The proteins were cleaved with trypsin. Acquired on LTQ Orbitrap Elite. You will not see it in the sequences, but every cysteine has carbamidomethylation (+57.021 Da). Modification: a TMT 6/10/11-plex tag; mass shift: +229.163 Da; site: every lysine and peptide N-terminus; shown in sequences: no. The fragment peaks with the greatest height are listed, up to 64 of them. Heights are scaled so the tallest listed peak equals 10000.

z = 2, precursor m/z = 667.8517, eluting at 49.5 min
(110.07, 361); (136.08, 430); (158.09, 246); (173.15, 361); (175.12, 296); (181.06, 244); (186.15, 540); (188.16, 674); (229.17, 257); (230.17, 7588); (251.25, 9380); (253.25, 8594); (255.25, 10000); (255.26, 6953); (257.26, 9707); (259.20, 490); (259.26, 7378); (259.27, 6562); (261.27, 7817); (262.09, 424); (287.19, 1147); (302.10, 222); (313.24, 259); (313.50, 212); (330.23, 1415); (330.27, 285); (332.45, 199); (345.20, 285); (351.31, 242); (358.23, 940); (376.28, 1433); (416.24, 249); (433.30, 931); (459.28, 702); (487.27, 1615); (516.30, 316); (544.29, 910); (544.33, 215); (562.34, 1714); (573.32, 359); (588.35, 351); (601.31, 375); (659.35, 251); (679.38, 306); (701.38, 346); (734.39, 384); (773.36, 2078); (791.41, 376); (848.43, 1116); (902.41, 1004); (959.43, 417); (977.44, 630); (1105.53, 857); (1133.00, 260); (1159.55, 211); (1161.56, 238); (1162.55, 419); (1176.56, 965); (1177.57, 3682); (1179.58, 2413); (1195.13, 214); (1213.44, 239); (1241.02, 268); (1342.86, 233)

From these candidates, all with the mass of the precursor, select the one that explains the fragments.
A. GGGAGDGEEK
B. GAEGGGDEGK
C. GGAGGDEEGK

GAEGGGDEGK (B).

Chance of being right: 99%
Interpreted peaks: 376.28 (y1 +K), 433.30 (y2 +G), 562.34 (y3 +E), 734.39 (y5 +GD), 791.41 (y6 +G), 848.43 (y7 +G), 287.19 (b1 +G), 358.23 (b2 +A), 487.27 (b3 +E), 544.29 (b4 +G), 601.31 (b5 +G), 773.36 (b7 +GD), 902.41 (b8 +E), 959.43 (b9 +G), 544.33 (y3-H2O), 259.20 (a1), 330.23 (a2), 459.28 (a3), 516.30 (a4), 573.32 (a5), 230.17 (tag ion)